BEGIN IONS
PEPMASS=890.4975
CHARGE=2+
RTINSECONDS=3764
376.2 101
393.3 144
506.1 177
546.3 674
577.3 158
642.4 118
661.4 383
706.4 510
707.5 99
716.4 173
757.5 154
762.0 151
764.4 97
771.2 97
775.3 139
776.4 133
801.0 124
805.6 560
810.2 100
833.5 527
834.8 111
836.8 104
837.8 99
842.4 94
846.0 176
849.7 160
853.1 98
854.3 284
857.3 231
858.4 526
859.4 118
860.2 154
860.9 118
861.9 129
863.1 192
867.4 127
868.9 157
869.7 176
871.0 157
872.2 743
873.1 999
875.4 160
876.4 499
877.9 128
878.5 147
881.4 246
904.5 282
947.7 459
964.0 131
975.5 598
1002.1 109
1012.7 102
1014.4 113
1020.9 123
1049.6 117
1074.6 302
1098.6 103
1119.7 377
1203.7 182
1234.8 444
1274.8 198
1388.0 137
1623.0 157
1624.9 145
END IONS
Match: [TMT6plex]-YLAEVAAGDDK[Acetyl]K[TMT6plex], 0.99
PTMs: a TMT 6/10/11-plex tag on the N-terminus, acetylation on K11 and a TMT 6/10/11-plex tag on K12; Elemental formula: C74[13C]8H132N16[15N]2O25; Theoretical neutral mass: 1778.9820 Da; Matched intensity: 52%; Backbone bonds with an ion: 10 of 11; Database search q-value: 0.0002; Observed mass: 1778.980 Da; Order not fixed by the main ion series: G8-D9
Assignments:
- y2, 546.3
- y7, 975.5
- b5, 805.6
- y5, 833.5
- b6-H2O, 858.4
- b4, 706.4
- b6, 876.4
- b7, 947.7
- b10, 1234.8
- y3, 661.4
- b9, 1119.7
- y8, 1074.6
- y6, 904.5
- parent-H2O²⁺, 881.4
- y10, 1274.8
- y9, 1203.7
- b2, 506.1
- b3, 577.3
- b1, 393.3
- y11, 1388.0
- b6-H2O isotope, 859.4
- y1, 376.2
- b4 isotope, 707.5

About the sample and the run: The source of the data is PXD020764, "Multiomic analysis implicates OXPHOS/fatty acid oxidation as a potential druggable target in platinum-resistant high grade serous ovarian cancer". Derived from Homo sapiens. Experimental condition: material: cells; health: high grade serous ovarian cancer; extract: acetyl-lysine peptide enrichment (acetylome); multiplexed conditions: cell line pairs (platinum-sensitive and resistant), carboplatin 8 h, 24 h or vehicle, plus bridge channel. Proteolytic enzyme: trypsin. The fragmentation method was CID, and the measurements were made on Orbitrap Fusion. Fragment tolerance: 0.5 m/z.